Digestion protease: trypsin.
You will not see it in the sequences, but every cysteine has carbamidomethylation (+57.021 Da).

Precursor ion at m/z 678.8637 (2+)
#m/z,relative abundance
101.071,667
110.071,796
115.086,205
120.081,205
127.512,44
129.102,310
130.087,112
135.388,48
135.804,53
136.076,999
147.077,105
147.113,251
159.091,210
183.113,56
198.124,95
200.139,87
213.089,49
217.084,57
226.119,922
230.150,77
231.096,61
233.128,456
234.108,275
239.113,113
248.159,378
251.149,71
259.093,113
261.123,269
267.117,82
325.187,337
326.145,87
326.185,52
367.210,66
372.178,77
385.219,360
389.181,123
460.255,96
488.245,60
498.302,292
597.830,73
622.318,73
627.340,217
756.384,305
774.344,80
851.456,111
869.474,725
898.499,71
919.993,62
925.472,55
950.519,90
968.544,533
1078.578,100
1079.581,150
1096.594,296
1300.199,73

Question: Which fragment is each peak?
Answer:
mz,ion
147.113,y1
248.159,y2
385.219,y3
498.302,y4
627.340,y5
756.384,y6
869.474,y7
968.544,y8
1096.594,y9
261.123,b2
389.181,b3
488.245,b4
129.102,y1-H2O
130.087,y1-NH3
230.150,y2-H2O
367.210,y3-H2O
851.456,y7-H2O
950.519,y8-H2O
1078.578,y9-H2O
1079.581,y9-NH3
233.128,a2
460.255,a4
198.124,int PQ-CO
226.119,int PQ
231.096,int EE-CO
239.113,int HT
251.149,int IH
259.093,int EE
325.187,int PQV
372.178,int LEE
101.071,imm(Q)
110.071,imm(H)
136.076,imm(Y)

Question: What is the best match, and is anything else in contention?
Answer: YPQVLEEIHTK
Confidence: 99%